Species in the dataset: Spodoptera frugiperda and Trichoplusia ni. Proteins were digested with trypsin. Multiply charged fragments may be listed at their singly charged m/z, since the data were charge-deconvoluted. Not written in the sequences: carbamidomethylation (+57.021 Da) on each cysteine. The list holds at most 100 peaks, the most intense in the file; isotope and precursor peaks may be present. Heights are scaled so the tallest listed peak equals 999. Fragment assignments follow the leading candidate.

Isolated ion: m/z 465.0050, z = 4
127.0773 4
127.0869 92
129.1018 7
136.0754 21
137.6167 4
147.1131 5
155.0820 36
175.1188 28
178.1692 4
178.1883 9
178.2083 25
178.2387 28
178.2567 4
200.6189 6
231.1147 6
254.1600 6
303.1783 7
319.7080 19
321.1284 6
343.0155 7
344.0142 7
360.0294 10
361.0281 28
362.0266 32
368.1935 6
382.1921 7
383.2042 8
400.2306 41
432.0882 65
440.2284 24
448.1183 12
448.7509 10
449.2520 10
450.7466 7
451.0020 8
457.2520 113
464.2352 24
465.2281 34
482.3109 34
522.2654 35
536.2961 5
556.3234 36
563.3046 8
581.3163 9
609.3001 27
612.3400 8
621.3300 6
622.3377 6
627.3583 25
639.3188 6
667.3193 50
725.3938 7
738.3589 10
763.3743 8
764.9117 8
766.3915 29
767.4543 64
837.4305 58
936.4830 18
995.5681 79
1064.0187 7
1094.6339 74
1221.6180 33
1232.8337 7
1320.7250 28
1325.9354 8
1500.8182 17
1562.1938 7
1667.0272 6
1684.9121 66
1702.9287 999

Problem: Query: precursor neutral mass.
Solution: A neutral mass of 1855.991 Da follows from (m/z − 1.00728) × 4.

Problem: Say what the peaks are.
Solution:
* 175.1188 = y1 +R
* 482.3109 = y4 +PPL
* 319.7080 = y5++ +R
* 767.4543 = y6 +E
* 448.7509 = y7++ +E
* 995.5681 = y8 +V
* 1094.6339 = y9 +V
* 612.3400 = y10++ +E
* 1320.7250 = y11 +P
* 725.3938 = y12++ +E
* 1702.9287 = y14 +PR
* 155.0820 = b2 +GP
* 763.3743 = b7
* 382.1921 = b7++
* 1684.9121 = y14-H2O
* 127.0869 = a2
* 254.1600 = internal PR
* 383.2042 = internal PRE
* 609.3001 = internal PREPE
* 449.2520 = y7++ isotope

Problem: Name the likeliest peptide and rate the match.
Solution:
1. GPPREPEVVEERPPLR	0.99

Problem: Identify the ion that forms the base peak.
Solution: The identity of the m/z 1702.9287 peak is y14: the last 14 residues (PREPEVVEERPPLR), charge 1+.

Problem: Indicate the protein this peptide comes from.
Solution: Plasminogen activator inhibitor 1 RNA-binding protein-like (LOC113508773, A0A7E5X365, Trichoplusia ni), residues 353 to 368.

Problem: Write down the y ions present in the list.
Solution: y1, y4, y5, y6, y7, y8, y9, y10, y11, y12 and y14.